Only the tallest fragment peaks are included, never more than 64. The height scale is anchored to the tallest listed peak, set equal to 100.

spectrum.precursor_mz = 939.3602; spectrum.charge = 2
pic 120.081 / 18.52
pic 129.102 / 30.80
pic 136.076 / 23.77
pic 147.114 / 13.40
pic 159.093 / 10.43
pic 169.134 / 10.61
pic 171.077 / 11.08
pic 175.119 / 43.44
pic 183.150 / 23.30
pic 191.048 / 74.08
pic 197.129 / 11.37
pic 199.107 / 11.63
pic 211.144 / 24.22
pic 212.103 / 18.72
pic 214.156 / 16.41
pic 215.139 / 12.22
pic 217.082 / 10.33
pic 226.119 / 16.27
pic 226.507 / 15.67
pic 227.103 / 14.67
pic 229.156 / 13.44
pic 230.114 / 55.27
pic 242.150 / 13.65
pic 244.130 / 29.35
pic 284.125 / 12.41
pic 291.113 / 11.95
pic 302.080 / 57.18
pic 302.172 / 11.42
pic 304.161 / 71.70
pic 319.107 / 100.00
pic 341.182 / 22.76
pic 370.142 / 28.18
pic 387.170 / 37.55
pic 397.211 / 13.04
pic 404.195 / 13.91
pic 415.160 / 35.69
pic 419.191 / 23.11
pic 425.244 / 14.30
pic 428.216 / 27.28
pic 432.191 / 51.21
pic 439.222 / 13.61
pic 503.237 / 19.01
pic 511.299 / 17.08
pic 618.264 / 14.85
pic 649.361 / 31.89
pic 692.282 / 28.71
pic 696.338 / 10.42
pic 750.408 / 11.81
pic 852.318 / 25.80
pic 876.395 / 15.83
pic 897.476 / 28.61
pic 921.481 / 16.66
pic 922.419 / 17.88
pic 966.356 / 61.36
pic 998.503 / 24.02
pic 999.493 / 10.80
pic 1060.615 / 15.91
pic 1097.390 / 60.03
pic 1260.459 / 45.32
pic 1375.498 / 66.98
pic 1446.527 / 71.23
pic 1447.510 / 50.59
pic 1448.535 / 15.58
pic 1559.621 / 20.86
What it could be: {"[Carbamyl]-M[Oxidation]QLADYMNC[Carbamidomethyl]GTDDER": 0.90}
Formula: C72H112N22O31S3; Mass error: +1.7 ppm; Explained intensity: 56%; Backbone bonds with an ion: 12 of 14; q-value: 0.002; Source protein: 1,3-beta-glucanosyltransferase (GAS5, A0ABP0BGY6); Order not fixed by the main ion series: G10-D12
Assigned peaks:
pic 120.081 / 18.52 = n/a
pic 129.102 / 30.80 = n/a
pic 136.076 / 23.77 = imm. Y
pic 147.114 / 13.40 = n/a
pic 159.093 / 10.43 = n/a
pic 169.134 / 10.61 = n/a
pic 171.077 / 11.08 = n/a
pic 175.119 / 43.44 = y1
pic 183.150 / 23.30 = n/a
pic 191.048 / 74.08 = b1
pic 197.129 / 11.37 = n/a
pic 199.107 / 11.63 = n/a
pic 211.144 / 24.22 = n/a
pic 212.103 / 18.72 = n/a
pic 214.156 / 16.41 = internal QL-CO
pic 215.139 / 12.22 = n/a
pic 217.082 / 10.33 = internal TD
pic 226.119 / 16.27 = n/a
pic 226.507 / 15.67 = n/a
pic 227.103 / 14.67 = n/a
pic 229.156 / 13.44 = n/a
pic 230.114 / 55.27 = n/a
pic 242.150 / 13.65 = internal QL
pic 244.130 / 29.35 = n/a
pic 284.125 / 12.41 = n/a
pic 291.113 / 11.95 = a2
pic 302.080 / 57.18 = b2-NH3
pic 302.172 / 11.42 = n/a
pic 304.161 / 71.70 = y2
pic 319.107 / 100.00 = b2
pic 341.182 / 22.76 = n/a
pic 370.142 / 28.18 = n/a
pic 387.170 / 37.55 = n/a
pic 397.211 / 13.04 = n/a
pic 404.195 / 13.91 = a3
pic 415.160 / 35.69 = b3-NH3
pic 419.191 / 23.11 = y3
pic 425.244 / 14.30 = n/a
pic 428.216 / 27.28 = internal QLAD
pic 432.191 / 51.21 = b3
pic 439.222 / 13.61 = n/a
pic 503.237 / 19.01 = b4
pic 511.299 / 17.08 = n/a
pic 618.264 / 14.85 = b5
pic 649.361 / 31.89 = n/a
pic 692.282 / 28.71 = y6
pic 696.338 / 10.42 = n/a
pic 750.408 / 11.81 = n/a
pic 852.318 / 25.80 = y7
pic 876.395 / 15.83 = n/a
pic 897.476 / 28.61 = n/a
pic 921.481 / 16.66 = n/a
pic 922.419 / 17.88 = n/a
pic 966.356 / 61.36 = y8
pic 998.503 / 24.02 = n/a
pic 999.493 / 10.80 = n/a
pic 1060.615 / 15.91 = n/a
pic 1097.390 / 60.03 = y9
pic 1260.459 / 45.32 = y10
pic 1375.498 / 66.98 = y11
pic 1446.527 / 71.23 = y12
pic 1447.510 / 50.59 = n/a
pic 1448.535 / 15.58 = n/a
pic 1559.621 / 20.86 = y13

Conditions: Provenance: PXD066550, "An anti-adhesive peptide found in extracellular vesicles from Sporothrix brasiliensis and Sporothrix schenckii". Origin (species): Sporothrix sp. Cleaved with trypsin. How were the spectra acquired? On Orbitrap Exploris 480, using HCD.